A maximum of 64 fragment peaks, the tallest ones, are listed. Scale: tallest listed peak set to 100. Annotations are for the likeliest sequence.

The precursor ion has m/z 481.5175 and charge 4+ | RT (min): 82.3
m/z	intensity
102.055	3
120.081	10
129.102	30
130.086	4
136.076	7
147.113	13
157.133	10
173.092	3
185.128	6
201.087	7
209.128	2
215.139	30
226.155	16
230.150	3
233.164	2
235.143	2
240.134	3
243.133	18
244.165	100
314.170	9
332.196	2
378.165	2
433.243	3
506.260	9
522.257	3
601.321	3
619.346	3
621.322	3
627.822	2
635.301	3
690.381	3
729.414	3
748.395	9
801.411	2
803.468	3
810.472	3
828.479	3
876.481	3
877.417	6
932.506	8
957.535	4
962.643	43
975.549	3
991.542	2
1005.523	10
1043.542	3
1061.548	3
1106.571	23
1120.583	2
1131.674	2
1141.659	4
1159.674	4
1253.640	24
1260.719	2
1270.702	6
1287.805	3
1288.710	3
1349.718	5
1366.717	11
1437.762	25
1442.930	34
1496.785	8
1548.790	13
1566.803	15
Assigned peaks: 147.113: y1+; 244.165: y2+; 522.257: y4+; 621.322: y5+; 991.542: y8+; 1120.583: y9+; 1349.718: y11+; 1496.785: y12+; 243.133: b2+; 314.170: b3+; 803.468: b7+; 932.506: b8+; 129.102: y1-H2O+; 130.086: y1-NH3+; 226.155: y2-H2O+; 215.139: a2+; 332.196: ALF internal; 378.165: VYD internal; 433.243: ALFT internal; 506.260: FTKE internal; 102.055: E immonium; 120.081: F immonium; 136.076: Y immonium
Matches:
1. LEALFTKELEKVYDPK | 99%
Elemental formula: C90H143N19O27
Monoisotopic mass: 1922.0401 Da
Explained intensity: 48%
Backbone bonds with an ion: 10 of 15
Measured neutral mass: 1922.041 Da

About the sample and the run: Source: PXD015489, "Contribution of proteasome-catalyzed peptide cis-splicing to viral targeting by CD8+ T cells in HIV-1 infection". This sample is of Homo sapiens origin. Note that the peptides were measured with no protease digestion. Acquisition instrument: Orbitrap Fusion Lumos.